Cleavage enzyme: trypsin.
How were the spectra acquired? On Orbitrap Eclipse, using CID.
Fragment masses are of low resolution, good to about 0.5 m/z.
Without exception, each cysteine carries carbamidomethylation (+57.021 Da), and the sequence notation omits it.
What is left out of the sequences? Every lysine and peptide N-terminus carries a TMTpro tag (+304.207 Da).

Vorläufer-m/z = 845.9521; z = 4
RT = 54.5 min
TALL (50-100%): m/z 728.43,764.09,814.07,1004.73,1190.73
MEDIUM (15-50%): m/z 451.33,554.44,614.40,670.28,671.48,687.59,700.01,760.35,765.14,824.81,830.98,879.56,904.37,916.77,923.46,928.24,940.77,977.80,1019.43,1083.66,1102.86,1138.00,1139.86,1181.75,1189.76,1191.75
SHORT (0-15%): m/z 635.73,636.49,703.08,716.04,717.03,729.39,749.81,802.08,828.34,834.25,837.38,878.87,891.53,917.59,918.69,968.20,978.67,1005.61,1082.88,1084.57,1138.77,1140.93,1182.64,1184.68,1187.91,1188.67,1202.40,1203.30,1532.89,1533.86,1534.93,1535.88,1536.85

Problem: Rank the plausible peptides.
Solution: HIPTSAPVYQQPQQQPVAQSYGGYK
Confidence in the match: 99%

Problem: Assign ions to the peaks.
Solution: 451.33 = y(1)+, 614.40 = y(2)+, 671.48 = y(3)+, 687.59 = y(10)++, 700.01 = b(10)++, 728.43 = y(4)+, 729.39 = y(4)+ iso1, 764.09 = b(11)++, 879.56 = y(13)++, 891.53 = y(5)+, 928.24 = y(14)++, 940.77 = b(14)++, 1004.73 = b(15)++, 1102.86 = b(17)++, 1138.00 = b(18)++ or y(17)++, 1202.40 = b(19)++